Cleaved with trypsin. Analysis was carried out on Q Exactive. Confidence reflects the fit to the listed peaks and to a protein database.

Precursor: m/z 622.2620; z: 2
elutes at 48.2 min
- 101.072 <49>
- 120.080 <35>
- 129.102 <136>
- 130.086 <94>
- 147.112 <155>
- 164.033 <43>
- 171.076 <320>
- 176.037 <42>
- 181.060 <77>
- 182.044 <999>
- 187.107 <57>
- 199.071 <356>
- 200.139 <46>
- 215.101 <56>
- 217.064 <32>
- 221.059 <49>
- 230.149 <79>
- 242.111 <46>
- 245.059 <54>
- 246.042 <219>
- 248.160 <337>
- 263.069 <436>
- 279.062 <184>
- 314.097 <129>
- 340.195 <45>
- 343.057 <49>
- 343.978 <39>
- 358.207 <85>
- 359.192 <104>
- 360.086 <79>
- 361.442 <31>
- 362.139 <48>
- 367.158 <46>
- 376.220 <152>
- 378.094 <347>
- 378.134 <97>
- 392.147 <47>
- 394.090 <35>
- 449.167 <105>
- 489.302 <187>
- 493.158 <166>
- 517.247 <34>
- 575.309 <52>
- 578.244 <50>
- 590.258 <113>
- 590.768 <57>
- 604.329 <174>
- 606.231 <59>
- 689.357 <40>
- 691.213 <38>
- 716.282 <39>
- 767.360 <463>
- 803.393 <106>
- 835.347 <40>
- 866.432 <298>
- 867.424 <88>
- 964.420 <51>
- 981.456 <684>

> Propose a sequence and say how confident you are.
DM(ox)DVM(diox)DLQTK - high, 90%

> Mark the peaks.
101.072 imm Q | 129.102 y1-18 | 130.086 y1-17 | 147.112 y1 | 187.107 int. DV-28 | 199.071 b2-64 | 215.101 int. DV | 230.149 y2-18 | 245.059 b2-18 | 248.160 y2 | 263.069 b2 | 279.062 int. M(diox)D | 314.097 b3-64 | 358.207 y3-18 | 359.192 y3-17 | 360.086 b3-18 | 362.139 int. M(ox)DV | 376.220 y3 | 378.094 b3 | 378.134 int. DVM(diox) | 392.147 int. M(diox)DL | 489.302 y4 | 493.158 int. DVM(diox)D | 604.329 y5 | 767.360 y6 | 866.432 y7 | 964.420 y8-17 | 981.456 y8

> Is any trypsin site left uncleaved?
No missed sites.

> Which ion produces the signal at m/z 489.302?
You are looking at y4 at m/z 489.302, which corresponds to the last 4 residues (LQTK), charge 1+.

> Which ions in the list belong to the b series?
b2 and b3.

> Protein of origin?
Germin-like protein (LOC112275532, A9SIF1, Physcomitrium patens), residues 203 to 212 (other genes whose proteins hold it: 4).